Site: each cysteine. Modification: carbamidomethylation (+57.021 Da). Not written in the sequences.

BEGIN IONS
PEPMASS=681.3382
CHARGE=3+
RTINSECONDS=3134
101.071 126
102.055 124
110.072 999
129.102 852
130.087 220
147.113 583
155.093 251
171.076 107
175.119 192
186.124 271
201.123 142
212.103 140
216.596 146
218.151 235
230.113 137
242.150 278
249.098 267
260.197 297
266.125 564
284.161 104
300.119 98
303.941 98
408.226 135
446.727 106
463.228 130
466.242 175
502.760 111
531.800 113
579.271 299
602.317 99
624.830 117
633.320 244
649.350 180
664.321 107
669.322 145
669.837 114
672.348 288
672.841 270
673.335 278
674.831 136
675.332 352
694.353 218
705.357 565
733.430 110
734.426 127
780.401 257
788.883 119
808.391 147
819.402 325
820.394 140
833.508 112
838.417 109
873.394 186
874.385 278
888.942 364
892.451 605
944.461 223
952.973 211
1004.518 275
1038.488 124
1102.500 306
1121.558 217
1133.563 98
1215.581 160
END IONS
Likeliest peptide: HQTVLDNTEGKNPAEW(kyn)AK [90%]
Mods: oxidation to kynurenine on W16 | Chemical formula: C87H136N26O31 | Error: +3.1 ppm | Share of listed intensity explained: 59%
Assigned peaks: 147.11 (y(1)), 218.15 (y(2)), 408.23 (y(3)), 705.36 (y(6)), 819.40 (y(7)), 1004.52 (y(9)), 502.76 (y(9)²⁺), 1133.56 (y(10)), 674.83 (y(12)²⁺), 788.88 (y(14)²⁺), 838.42 (y(15)²⁺), 888.94 (y(16)²⁺), 952.97 (y(17)²⁺), 266.13 (b(2)), 466.24 (b(4)), 694.35 (b(6)), 808.39 (b(7)), 1038.49 (b(9)), 669.32 (b(12)²⁺), 129.10 (y(1)-H2O), 130.09 (y(1)-NH3), 201.12 (y(2)-NH3), 944.46 (y(17)-NH3²⁺), 249.10 (b(2)-NH3), 780.40 (a(7)), 675.33 (p-H2O³⁺), 186.12 (internal-GK), 212.10 (internal-NP), 230.11 (internal-QT), 101.07 (imm Q), 102.06 (imm E), 110.07 (imm H)

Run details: organism=Mus musculus. Experimental condition: genotype: wild type; health: healthy. Enzymatic digestion was performed using trypsin. Instrument used: Q Exactive HF-X. Fragmentation used: HCD.